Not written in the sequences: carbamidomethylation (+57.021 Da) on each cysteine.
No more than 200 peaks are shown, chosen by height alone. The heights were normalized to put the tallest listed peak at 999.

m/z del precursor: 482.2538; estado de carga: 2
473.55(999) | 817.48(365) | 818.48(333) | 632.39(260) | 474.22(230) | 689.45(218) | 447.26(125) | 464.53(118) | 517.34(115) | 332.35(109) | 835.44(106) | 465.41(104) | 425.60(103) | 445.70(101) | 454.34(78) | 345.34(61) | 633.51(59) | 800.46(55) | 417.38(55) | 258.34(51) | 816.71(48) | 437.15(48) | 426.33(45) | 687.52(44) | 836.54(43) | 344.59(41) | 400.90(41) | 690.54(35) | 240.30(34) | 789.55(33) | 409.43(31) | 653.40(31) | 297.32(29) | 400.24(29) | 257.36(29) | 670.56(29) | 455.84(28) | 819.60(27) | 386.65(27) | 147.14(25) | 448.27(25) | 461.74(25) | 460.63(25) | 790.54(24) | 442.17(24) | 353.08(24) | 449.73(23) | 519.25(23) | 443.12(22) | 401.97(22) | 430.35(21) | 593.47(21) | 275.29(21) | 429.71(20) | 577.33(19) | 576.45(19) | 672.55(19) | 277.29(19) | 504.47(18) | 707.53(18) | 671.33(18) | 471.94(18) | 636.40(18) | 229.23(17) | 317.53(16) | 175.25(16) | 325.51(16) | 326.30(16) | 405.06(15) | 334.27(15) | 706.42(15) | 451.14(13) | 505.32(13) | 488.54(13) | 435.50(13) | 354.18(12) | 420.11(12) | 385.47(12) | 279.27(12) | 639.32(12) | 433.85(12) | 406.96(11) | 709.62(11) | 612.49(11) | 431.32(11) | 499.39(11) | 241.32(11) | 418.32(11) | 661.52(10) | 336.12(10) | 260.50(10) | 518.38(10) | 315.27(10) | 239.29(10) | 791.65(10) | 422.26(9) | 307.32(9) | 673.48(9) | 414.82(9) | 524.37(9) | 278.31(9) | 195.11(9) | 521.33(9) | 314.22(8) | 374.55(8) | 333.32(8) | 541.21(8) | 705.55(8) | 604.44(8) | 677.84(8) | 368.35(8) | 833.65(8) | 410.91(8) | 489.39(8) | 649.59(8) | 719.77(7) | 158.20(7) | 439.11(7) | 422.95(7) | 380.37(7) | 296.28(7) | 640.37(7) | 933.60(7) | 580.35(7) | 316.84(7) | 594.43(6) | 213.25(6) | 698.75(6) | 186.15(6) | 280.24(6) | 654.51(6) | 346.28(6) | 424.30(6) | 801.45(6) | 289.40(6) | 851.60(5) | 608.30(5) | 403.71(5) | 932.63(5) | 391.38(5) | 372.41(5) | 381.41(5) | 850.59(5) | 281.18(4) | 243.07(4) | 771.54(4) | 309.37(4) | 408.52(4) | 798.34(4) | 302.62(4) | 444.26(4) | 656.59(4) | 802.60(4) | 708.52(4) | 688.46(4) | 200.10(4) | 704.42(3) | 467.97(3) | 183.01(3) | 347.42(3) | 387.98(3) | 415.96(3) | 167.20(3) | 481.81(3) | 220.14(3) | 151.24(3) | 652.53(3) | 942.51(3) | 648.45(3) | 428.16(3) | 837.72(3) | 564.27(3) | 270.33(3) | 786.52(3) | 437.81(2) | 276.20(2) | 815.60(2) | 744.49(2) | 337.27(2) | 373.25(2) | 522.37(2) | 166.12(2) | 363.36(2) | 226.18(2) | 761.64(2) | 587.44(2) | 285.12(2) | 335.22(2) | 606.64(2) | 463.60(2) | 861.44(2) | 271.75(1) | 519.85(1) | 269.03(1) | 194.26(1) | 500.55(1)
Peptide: [+42.0106]-AYR[+14.0157]GQGQK - 0.99
Theoretical neutral mass: 962.4934 Da; Precursor error: -0.3 ppm; Bond coverage: 5 of 7; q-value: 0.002; Protein: Small nuclear ribonucleoprotein E (SNRPE, P62304); Precursor neutral mass: 962.493 Da
Matched peaks: 147.14: y1 | 275.29: y2 | 332.35: y3 | 430.35: b3-17 | 447.26: b3 | 448.27: b3+i | 473.55: p-18^2 | 474.22: p-17^2 | 517.34: y5 | 518.38: y5+i | 632.39: b5 | 633.51: b5+i | 687.52: y6 | 688.46: y6+i | 689.45: b6 | 690.54: b6+i | 800.46: b7-17 | 801.45: b7-17+i | 817.48: b7

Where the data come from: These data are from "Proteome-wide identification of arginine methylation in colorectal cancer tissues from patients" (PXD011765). Species of origin: Homo sapiens. Recorded for this sample: material: colon tumour tissue, pooled from 10 patients; clinical group: colorectal cancer stage II and III. The enzyme used for digestion was trypsin. The measurements used LTQ Orbitrap Velos as the mass spectrometer and CID for fragmentation. Expect fragment mass errors of up to 0.5 m/z.